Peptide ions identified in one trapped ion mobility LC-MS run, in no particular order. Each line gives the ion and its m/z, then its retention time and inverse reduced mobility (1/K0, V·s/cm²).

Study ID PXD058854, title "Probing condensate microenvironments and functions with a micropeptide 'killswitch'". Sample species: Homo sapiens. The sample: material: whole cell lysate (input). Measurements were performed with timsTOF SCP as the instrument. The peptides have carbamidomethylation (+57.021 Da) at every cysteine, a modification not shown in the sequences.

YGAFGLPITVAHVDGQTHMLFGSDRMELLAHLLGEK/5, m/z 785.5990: 61.0 min, 1/K0 1.002
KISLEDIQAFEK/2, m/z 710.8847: 38.4 min, 1/K0 0.996
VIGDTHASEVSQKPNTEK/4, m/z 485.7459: 12.9 min, 1/K0 0.837
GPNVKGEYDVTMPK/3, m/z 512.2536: 24.3 min, 1/K0 0.826
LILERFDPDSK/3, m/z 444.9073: 32.9 min, 1/K0 0.766
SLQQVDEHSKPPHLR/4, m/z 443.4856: 16.5 min, 1/K0 0.744
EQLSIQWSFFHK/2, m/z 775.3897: 46.8 min, 1/K0 1.036
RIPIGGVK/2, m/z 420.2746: 17.6 min, 1/K0 0.796
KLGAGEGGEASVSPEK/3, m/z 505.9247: 14.2 min, 1/K0 0.793
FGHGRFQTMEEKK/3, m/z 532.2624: 13.6 min, 1/K0 0.807
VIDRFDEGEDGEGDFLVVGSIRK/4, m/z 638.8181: 40.2 min, 1/K0 0.898
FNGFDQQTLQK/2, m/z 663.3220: 26.7 min, 1/K0 0.942
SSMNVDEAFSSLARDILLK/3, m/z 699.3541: 61.1 min, 1/K0 0.949
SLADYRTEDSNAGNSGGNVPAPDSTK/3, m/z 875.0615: 21.4 min, 1/K0 0.948
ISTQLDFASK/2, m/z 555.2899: 29.5 min, 1/K0 0.857
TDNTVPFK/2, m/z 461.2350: 20.2 min, 1/K0 0.789
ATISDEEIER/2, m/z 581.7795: 19.3 min, 1/K0 0.881
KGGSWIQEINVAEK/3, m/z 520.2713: 35.2 min, 1/K0 0.761
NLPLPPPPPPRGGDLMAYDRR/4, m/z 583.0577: 37.7 min, 1/K0 0.866
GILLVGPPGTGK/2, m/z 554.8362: 37.5 min, 1/K0 0.884
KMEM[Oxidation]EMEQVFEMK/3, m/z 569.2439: 41.3 min, 1/K0 0.804
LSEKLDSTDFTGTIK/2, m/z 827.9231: 31.7 min, 1/K0 1.077
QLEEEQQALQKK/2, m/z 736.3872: 15.2 min, 1/K0 1.049